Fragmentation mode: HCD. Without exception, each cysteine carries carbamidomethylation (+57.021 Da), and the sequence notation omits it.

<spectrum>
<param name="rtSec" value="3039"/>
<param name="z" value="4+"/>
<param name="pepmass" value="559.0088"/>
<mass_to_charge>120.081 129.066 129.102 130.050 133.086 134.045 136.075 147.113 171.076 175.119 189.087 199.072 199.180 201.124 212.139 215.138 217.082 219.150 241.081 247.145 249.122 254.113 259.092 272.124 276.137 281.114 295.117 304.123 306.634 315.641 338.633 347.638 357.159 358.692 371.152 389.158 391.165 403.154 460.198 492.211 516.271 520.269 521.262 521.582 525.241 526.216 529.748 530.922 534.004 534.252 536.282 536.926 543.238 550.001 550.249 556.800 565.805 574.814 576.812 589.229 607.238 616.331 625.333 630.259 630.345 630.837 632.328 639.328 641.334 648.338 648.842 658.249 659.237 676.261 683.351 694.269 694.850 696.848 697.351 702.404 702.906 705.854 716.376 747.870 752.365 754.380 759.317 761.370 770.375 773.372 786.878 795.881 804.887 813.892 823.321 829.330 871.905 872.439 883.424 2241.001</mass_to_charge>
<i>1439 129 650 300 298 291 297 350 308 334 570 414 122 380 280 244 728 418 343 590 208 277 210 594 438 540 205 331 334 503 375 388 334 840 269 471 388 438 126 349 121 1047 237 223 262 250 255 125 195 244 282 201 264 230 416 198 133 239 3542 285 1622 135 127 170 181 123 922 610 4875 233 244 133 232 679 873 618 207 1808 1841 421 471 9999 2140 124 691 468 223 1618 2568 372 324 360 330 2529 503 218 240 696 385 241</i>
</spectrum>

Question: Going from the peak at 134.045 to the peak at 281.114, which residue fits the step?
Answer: Gap of 147.069 observed, consistent with residue mass 147.068 for phenylalanine (F).

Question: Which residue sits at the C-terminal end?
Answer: D (aspartate).

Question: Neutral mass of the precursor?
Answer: Take the m/z, subtract 1.00728, multiply what remains by 4, and you get 2232.006 Da.

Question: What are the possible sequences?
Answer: M(+15.99)KDTDSEEEIREAFRVFD
How sure: 99%

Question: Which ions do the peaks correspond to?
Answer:
- immonium F, 120.081
- y1, 134.045
- internal DT-CO, 189.087
- internal DT-H2O, 199.072
- b2-CH4SO, 212.139
- internal DT, 217.082
- internal VF-CO, 219.150
- internal EE-H2O, 241.081
- internal VF, 247.145
- internal EE, 259.092
- b2, 276.137
- y2, 281.114
- b5-H2O²⁺, 295.117
- b5²⁺, 304.123
- b6-H2O²⁺, 338.633
- b6²⁺, 347.638
- b3, 391.165
- b7-H2O²⁺, 403.154
- b4, 492.211
- y8²⁺, 520.269
- y4, 536.282
- b5-CH4SO, 543.238
- y9²⁺, 576.812
- b5-H2O, 589.229
- b5, 607.238
- y10-H2O²⁺, 632.328
- y10²⁺, 641.334
- b6-H2O, 676.261
- y5, 683.351
- b6, 694.269
- y11-H2O²⁺, 696.848
- y11-H2O²⁺ M+1, 697.351
- y11²⁺, 705.854
- y6, 754.380
- b7-CH4SO, 759.317
- y12-H2O²⁺, 761.370
- y12²⁺, 770.375
- y13-H2O²⁺, 804.887
- y13²⁺, 813.892
- b7, 823.321
- y7, 883.424

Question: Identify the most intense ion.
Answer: m/z 705.854 corresponds to y11²⁺, i.e. the last 11 residues (EEIREAFRVFD), charge 2+.